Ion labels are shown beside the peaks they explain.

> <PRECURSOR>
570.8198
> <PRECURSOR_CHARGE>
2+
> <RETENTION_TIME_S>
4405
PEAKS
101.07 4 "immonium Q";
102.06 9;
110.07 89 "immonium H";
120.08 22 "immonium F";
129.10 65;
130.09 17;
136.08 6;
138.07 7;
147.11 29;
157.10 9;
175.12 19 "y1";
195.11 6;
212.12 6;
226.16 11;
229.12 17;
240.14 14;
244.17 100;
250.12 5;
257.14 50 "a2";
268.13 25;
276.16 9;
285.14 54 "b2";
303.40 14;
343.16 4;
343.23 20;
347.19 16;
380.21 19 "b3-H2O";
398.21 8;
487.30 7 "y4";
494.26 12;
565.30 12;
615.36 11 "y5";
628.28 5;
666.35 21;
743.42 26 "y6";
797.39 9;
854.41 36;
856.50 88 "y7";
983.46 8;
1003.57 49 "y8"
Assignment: HFLQQALQR
Est. probability: 99%
Not ruled out: none
PTMs: none; Chemical formula: C51H81N17O13; Theoretical neutral mass: 1139.6200 Da; Mass error: +4.4 ppm; Share of listed intensity explained: 47%; Cleavages seen: 6 of 8; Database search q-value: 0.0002; Measured neutral mass: 1139.625 Da; Stretches of unproven order: A6-Q8

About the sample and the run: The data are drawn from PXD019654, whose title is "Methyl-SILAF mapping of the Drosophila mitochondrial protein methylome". The analysed material came from Drosophila melanogaster. Protease used: trypsin. The experiment used HCD for fragmentation.